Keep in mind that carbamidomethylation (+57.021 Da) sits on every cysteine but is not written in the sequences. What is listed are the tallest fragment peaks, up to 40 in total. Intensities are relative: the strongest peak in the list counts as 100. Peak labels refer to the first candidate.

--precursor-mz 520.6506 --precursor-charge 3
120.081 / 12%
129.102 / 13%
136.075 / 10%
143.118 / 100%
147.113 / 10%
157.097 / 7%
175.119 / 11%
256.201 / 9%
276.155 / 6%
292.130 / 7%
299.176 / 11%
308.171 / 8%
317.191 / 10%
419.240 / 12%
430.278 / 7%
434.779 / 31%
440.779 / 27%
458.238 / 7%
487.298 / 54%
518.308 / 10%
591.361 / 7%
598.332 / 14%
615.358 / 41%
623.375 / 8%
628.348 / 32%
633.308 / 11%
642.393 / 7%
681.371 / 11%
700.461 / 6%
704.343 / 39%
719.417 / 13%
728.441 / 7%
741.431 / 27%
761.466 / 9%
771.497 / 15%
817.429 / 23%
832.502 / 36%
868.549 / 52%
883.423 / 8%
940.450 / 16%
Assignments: a2 at 143.118, y1 at 175.119, b3 at 308.171, y3 at 317.191, y4 at 430.278, y5 at 487.298, b6 at 591.361, y6-17 at 598.332, y6 at 615.358, y7 at 728.441, b8 at 761.466, b9 at 832.502
Candidates:
1) LGHIIGIGAIQGLAAR	99%
Mods: none | Formula: C70H122N22O18 | Theoretical neutral mass: 1558.9307 Da | Matched intensity: 41% | Bonds covered: 9 of 15 | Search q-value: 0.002 | Measured neutral mass: 1558.930 Da | Termini: one end was not made by the enzyme | Order taken from the database: L1-H3, I4-G6, I7-G8

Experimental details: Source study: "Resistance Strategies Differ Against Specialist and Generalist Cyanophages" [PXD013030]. Sample details: organism: Synechococcus; treatment: cyanophage infection. The peptides result from digestion with trypsin. The spectra come from Q Exactive, and fragmentation was by HCD.